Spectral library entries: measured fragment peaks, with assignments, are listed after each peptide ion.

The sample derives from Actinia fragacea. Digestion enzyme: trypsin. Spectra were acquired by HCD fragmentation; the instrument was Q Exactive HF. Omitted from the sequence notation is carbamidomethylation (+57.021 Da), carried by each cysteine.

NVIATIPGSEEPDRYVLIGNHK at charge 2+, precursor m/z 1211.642
110.072,0.10 "imm H"
134.679,0.09
186.124,0.27 "a2"
214.119,0.59 "b2"
268.166,0.15 "int(IPG)"
284.172,0.18 "y2"
286.176,0.09 "int(IAT)"
327.203,0.51 "b3"
398.240,0.25 "b4"
410.240,0.11
455.235,0.16 "y4"
464.251,0.08
481.277,0.83 "b5-H2O"
499.288,0.36 "b5"
523.324,0.07
568.317,0.10 "y5"
577.335,0.07
594.361,0.43 "b6-H2O"
612.373,0.07 "b6"
681.405,0.09 "y6"
897.447,0.11 "y16-NH3(2+)"
905.958,0.46 "y16(2+)"
953.462,0.08
1013.525,0.09
1048.544,0.10 "y19(2+)"
1099.637,0.16 "y9"
1105.085,0.08 "y20(2+)"
1105.585,0.15 "y20(2+) isotope"
1148.094,0.10
1202.633,0.14 "precursor-H2O(2+)"
1203.133,0.46 "precursor-NH3(2+)"
1204.533,0.25
1228.578,0.09
1311.718,0.12 "y11"
1682.807,0.08
1713.859,0.07 "y15"
1792.896,0.07 "y16-H2O"
1793.887,0.17 "y16-NH3"
1810.906,1.00 "y16"
2026.041,0.09
Confidence: very high

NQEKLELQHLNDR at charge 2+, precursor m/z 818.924
129.103,0.28
132.077,0.27
175.119,0.47 "y1"
210.154,0.15
226.083,0.25 "b2-NH3"
240.135,0.24 "int(EK-H2O)"
243.109,0.76 "b2"
258.145,0.08 "int(EK)"
355.125,0.18 "b3-NH3"
372.152,0.48 "b3"
404.189,0.26 "y3"
483.220,0.11 "b4-NH3"
500.247,0.08 "b4"
517.273,0.24 "y4"
595.318,0.11 "b5-H2O"
596.306,0.10 "b5-NH3"
613.329,0.22 "b5"
633.351,0.29 "y10(2+)"
654.332,0.56 "y5"
661.305,0.09
688.866,0.13 "y11-H2O(2+)"
697.873,0.24 "y11(2+)"
711.360,0.20
742.372,0.20 "b6"
753.390,0.14 "y12-NH3(2+)"
767.395,0.10
782.390,0.48 "y6"
801.406,0.17
801.903,0.22
809.919,0.16 "precursor-H2O(2+)"
810.411,0.92 "precursor-NH3(2+)"
855.460,0.08 "b7"
895.473,0.61 "y7"
1007.499,0.09 "y8-NH3"
1024.517,0.87 "y8"
1120.578,0.12 "b9"
1137.601,1.00 "y9"
1265.698,0.44 "y10"
1394.740,0.32 "y11"
1462.720,0.10 "b12"
Confidence: very high

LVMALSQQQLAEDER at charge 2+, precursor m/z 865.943
104.053,0.18 "imm M"
110.072,0.22
120.081,0.20
129.103,0.41
133.044,0.40
136.076,0.34
147.113,0.38
175.119,0.30 "y1"
185.165,0.38 "a2"
186.124,0.37
210.880,0.28
212.104,0.53
213.160,0.53 "b2"
214.119,0.20
223.108,0.30
229.093,0.18
233.165,0.24
261.160,0.25
304.162,0.35 "y2"
326.146,0.44
344.201,0.25 "b3"
415.237,0.26 "b4"
619.267,0.25 "y5"
732.347,0.28 "y6"
739.852,0.19
740.356,0.65
753.435,0.30
860.410,0.23 "y7"
940.464,0.21
988.471,0.29 "y8"
1053.494,0.35
1054.491,0.60
1081.508,0.20
1116.526,0.26 "y9"
1182.555,0.21
1203.560,1.00 "y10"
1267.600,0.20
1316.649,0.36 "y11"
1387.679,0.21 "y12"
1518.719,0.29 "y13"
Confidence: very high

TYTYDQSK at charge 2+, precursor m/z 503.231
101.072,0.10 "imm Q"
110.072,0.06
120.081,0.06
129.103,0.16 "y1-H2O"
130.087,0.04 "y1-NH3"
133.043,0.13
136.076,0.27 "imm Y"
147.113,0.07 "y1"
175.119,0.10
186.088,0.05
192.102,0.07
193.098,0.04
197.104,0.06
214.119,0.11
234.145,0.08 "y2"
237.124,1.00 "a2"
262.086,0.03
262.152,0.15
265.119,0.15 "b2"
275.081,0.04
283.141,0.09
290.081,0.06
299.062,0.06
342.179,0.03
344.193,0.06 "y3-H2O"
345.177,0.08 "y3-NH3"
362.204,0.07 "y3"
374.150,0.07
380.145,0.05 "int(TYD)"
424.200,0.03
477.231,0.14 "y4"
636.242,0.03
640.294,0.14 "y5"
663.306,0.07
707.277,0.04
734.420,0.07
741.341,0.40 "y6"
750.337,0.13
751.327,0.04
847.391,0.04
Confidence: very high